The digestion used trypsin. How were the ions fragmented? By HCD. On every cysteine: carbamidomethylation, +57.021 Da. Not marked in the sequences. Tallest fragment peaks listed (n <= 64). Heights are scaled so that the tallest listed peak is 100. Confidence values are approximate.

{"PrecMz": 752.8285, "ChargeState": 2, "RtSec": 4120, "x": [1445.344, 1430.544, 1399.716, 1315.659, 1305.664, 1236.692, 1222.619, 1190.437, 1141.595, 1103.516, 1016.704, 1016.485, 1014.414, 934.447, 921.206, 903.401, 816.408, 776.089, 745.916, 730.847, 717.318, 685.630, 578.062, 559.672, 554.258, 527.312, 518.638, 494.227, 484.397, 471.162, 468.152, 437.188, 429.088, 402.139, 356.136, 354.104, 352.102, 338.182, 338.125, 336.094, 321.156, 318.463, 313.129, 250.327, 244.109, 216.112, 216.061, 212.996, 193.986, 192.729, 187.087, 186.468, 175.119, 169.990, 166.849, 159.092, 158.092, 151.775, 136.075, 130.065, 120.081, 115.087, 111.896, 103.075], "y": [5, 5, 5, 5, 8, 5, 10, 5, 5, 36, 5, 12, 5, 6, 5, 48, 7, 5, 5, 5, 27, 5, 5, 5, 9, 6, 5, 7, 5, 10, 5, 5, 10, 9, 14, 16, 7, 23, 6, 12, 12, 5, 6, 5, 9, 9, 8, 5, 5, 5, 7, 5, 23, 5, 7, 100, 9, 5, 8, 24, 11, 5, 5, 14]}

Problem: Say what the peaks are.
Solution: {"y1": 175.119, "y2": 338.182, "y4": 554.258, "y5": 717.318, "y6": 903.401, "y7": 1016.485, "y8": 1103.516, "b2": 216.061, "b3": 402.139, "y1-NH3": 158.092, "y2-NH3": 321.156, "b4-H2O": 471.162, "internal GW-CO": 216.112, "internal GW": 244.109, "Y immonium": 136.075, "W immonium": 159.092}

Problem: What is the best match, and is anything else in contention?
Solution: [Carbamyl]-DGWSLWYSEYR
Match confidence: 0.99